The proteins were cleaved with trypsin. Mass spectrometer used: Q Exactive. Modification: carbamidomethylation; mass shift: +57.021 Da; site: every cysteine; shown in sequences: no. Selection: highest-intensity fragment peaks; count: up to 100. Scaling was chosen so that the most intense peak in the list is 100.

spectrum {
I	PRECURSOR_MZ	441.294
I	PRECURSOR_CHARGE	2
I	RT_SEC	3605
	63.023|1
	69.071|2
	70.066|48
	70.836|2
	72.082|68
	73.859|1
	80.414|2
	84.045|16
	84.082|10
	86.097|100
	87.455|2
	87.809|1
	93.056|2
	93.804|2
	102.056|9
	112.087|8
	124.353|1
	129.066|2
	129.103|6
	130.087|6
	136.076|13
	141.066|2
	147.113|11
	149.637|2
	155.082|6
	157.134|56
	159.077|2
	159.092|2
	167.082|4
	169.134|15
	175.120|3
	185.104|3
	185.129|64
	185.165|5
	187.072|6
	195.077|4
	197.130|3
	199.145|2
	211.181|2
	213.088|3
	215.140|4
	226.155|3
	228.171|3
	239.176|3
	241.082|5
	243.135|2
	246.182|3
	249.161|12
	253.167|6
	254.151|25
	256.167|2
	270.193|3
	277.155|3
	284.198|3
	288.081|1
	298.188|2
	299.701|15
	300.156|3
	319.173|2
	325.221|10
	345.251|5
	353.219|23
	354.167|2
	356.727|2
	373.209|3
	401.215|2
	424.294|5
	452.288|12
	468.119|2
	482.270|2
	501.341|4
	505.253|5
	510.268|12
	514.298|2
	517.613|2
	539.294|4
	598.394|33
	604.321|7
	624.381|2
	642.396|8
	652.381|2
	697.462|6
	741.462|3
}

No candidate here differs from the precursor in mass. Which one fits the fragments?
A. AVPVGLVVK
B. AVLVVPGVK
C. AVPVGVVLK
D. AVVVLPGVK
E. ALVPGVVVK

E
Ion types: b and y; matched: 3 for A, 5 for B, 1 for C, 2 for D and 9 for E.

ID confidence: high, 99%
Annotation:
147.11,y1 +K
246.18,y2 +V
345.25,y3 +V
501.34,y5 +GV
598.39,y6 +P
299.70,y6^2+
697.46,y7 +V
185.13,b2 +AL
284.20,b3 +V
129.10,y1-H2O
130.09,y1-NH3
228.17,y2-H2O
157.13,a2
155.08,int(PG)
169.13,int(VP-CO)
197.13,int(VP)
199.15,int(VV)
254.15,int(VPG)
256.17,int(GVV)
353.22,int(VPGV)
452.29,int(PGVVV)
70.07,immonium P
72.08,immonium V
84.08,immonium K-NH3
86.10,immonium L/I